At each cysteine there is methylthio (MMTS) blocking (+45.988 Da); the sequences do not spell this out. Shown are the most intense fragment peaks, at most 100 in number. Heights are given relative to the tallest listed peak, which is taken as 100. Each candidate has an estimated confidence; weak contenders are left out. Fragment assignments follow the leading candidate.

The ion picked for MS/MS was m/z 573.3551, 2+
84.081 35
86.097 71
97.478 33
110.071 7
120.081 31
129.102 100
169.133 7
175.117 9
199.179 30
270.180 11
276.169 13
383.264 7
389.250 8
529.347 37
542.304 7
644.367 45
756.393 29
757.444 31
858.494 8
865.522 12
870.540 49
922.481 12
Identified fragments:
175.117: y1+
529.347: y5+
644.367: y6+
757.444: y7+
870.540: y8+
276.169: b2+
389.250: b3+
858.494: b8+
84.081: Imm-K-NH3
86.097: Imm-L/I
120.081: Imm-F
Interpretation: FKLLN[+0.9840]GLAIR
Probability correct: 98%
Matched intensity: 57%
Bonds covered: 6 of 9
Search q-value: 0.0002
From protein: Small ribosomal subunit protein uS3 (RPS3, P05750)
Species: Saccharomyces cerevisiae
Measured neutral mass: 1144.696 Da
Order not fixed by the main ion series: F1-K2, G6-A8

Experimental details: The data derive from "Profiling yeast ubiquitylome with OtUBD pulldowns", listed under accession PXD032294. Derived from Saccharomyces cerevisiae. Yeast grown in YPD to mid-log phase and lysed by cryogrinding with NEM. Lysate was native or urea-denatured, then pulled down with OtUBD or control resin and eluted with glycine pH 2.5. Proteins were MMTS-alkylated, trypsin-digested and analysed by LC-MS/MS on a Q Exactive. Sample conditions: material: whole cell lysate, affinity pulldown eluate; medium: YPD; time: mid-exponential phase. Protease for the digest: trypsin. MS instrument: Q Exactive.